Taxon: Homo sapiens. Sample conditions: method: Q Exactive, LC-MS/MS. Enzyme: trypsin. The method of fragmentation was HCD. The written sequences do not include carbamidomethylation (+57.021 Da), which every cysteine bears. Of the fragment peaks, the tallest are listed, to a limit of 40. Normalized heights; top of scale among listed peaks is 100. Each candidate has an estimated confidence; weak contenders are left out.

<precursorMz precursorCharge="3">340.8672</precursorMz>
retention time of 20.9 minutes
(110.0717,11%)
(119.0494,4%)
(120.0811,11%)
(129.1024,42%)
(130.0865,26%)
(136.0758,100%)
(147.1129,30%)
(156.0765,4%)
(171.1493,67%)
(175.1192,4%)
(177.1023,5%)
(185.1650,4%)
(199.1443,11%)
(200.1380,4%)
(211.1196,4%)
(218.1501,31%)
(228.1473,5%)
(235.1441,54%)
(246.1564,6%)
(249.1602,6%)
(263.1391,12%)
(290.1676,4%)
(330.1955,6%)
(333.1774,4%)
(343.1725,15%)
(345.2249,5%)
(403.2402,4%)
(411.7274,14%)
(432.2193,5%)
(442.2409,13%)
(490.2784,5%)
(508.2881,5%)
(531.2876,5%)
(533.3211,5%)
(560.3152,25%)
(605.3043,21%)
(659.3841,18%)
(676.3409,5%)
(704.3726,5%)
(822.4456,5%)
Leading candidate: VVYVARN[+0.9840]AK
Estimated probability: 99%
Mods: deamidation on N7; Elemental formula: C46H77N13O13; Precursor mass error: +3.3 ppm; Explained intensity: 80%; Backbone bonds with an ion: 6 of 8; Precursor neutral mass: 1019.580 Da; Order not fixed by the main ion series: A5-R6
Annotated peaks:
y1	147.1129
y2	218.1501
y3	333.1774
y5	560.3152
y6	659.3841
y6^2	330.1955
y7	822.4456
y7^2	411.7274
b2	199.1443
y1-H2O	129.1024
y1-NH3	130.0865
y2-H2O	200.1380
a2	171.1493
AR internal	228.1473
VY-CO internal	235.1441
VY internal	263.1391
ARN[+0.9840] internal	343.1725
VARN[+0.9840] internal	442.2409
YVAR internal	490.2784
Y immonium	136.0758